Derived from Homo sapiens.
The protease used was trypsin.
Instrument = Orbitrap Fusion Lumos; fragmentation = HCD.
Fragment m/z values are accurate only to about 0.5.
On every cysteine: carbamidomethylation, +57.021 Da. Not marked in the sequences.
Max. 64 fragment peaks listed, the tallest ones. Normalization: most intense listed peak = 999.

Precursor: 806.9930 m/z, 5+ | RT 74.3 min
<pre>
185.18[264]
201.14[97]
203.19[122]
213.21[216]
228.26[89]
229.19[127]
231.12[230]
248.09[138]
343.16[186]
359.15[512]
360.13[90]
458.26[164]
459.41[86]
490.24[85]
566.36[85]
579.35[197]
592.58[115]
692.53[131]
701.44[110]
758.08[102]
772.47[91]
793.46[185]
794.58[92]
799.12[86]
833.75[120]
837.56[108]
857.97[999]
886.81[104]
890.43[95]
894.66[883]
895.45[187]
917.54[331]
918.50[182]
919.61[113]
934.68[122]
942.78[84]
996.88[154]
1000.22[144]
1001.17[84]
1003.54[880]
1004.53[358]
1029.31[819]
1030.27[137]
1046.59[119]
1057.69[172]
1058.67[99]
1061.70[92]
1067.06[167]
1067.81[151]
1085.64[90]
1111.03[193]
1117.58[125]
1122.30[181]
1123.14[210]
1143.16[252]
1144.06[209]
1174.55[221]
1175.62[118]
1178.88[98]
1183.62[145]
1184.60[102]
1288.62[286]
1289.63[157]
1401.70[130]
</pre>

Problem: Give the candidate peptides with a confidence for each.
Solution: DDQVFPMNPPKYDKIEDMAMMTHLHEPAVLYNLK
Estimated confidence: confident

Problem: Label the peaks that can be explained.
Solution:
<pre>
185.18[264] [?]
201.14[97] [?]
203.19[122] [a2]
213.21[216] [?]
228.26[89] [?]
229.19[127] [?]
231.12[230] [b2]
248.09[138] [?]
343.16[186] [?]
359.15[512] [b3]
360.13[90] [b3 M+1]
458.26[164] [b4]
459.41[86] [?]
490.24[85] [?]
566.36[85] [?]
579.35[197] [?]
592.58[115] [y10(2+)]
692.53[131] [?]
701.44[110] [?]
758.08[102] [?]
772.47[91] [?]
793.46[185] [?]
794.58[92] [?]
799.12[86] [?]
833.75[120] [?]
837.56[108] [?]
857.97[999] [?]
886.81[104] [?]
890.43[95] [?]
894.66[883] [?]
895.45[187] [?]
917.54[331] [y8]
918.50[182] [y8 M+1]
919.61[113] [?]
934.68[122] [y16(2+)]
942.78[84] [?]
996.88[154] [y25(3+)]
1000.22[144] [y17(2+)]
1001.17[84] [?]
1003.54[880] [?]
1004.53[358] [?]
1029.31[819] [y26(3+)]
1030.27[137] [?]
1046.59[119] [y9]
1057.69[172] [y18(2+)]
1058.67[99] [?]
1061.70[92] [?]
1067.06[167] [y27(3+)]
1067.81[151] [?]
1085.64[90] [?]
1111.03[193] [?]
1117.58[125] [?]
1122.30[181] [y19(2+)]
1123.14[210] [?]
1143.16[252] [y29(3+)]
1144.06[209] [?]
1174.55[221] [b20-H2O(2+)]
1175.62[118] [?]
1178.88[98] [y20(2+)]
1183.62[145] [y10 or b20(2+)]
1184.60[102] [?]
1288.62[286] [?]
1289.63[157] [?]
1401.70[130] [?]
</pre>

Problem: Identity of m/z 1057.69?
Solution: Peak at m/z 1057.69, assigned y18(2+): the last 18 residues (DMAMMTHLHEPAVLYNLK), charge 2+.

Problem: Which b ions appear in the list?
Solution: b2, b3 and b4.

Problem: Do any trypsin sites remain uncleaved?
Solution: Uncut after K11 and K14; total 2.